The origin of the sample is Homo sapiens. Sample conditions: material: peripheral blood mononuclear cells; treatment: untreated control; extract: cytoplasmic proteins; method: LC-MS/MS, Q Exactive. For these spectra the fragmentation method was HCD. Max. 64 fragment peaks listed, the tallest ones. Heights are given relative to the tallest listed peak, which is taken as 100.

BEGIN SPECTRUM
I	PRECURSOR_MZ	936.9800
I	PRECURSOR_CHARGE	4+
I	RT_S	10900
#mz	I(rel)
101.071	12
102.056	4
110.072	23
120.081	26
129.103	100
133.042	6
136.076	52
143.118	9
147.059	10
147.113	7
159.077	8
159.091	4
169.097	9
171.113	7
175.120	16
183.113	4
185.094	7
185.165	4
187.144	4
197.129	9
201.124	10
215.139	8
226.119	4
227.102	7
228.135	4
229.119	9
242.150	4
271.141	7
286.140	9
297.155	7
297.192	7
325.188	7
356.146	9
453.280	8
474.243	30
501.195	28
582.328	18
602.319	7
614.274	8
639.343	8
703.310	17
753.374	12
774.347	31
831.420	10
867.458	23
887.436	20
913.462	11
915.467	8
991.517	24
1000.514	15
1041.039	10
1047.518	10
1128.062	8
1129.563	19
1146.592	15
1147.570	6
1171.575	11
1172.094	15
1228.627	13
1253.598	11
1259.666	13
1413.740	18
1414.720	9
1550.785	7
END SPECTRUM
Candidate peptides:
  (+43.01)-AKGIAIGIDLGTTYSC(+57.02)VGVFQHGKVEIIANDQGNR: 90%
PTMs: carbamylation on the N-terminus and carbamidomethylation on C16; Calculated monoisotopic mass: 3743.9053 Da; Error: -3.9 ppm; Bonds covered: 13 of 34; Protein match: Heat shock 70 kDa protein 1-like (HSPA1L, P34931); Protein positions: 4-38; Protein's organism: Homo sapiens; Neutral mass: 3743.891 Da
Identified fragments: 101.071 -> imm. Q, 102.056 -> imm. E, 110.072 -> imm. H, 120.081 -> imm. F, 133.042 -> imm. C(cam), 136.076 -> imm. Y, 143.118 -> int(GI-CO), 159.077 -> int(GT), 171.113 -> int(GI), 175.120 -> y(1), 201.124 -> int(ID-CO), 226.119 -> b(2)-NH3, 229.119 -> int(ID), 242.150 -> int(GIA), 286.140 -> int(GID), 474.243 -> y(4), 703.310 -> y(6), 774.347 -> y(7), 831.420 -> y(15)-NH3²⁺, 887.436 -> y(8), 913.462 -> y(16)²⁺, 991.517 -> y(18)²⁺, 1000.514 -> y(9), 1041.039 -> y(19)²⁺, 1129.563 -> y(10), 1228.627 -> y(11), 1413.740 -> y(13), 1550.785 -> y(14)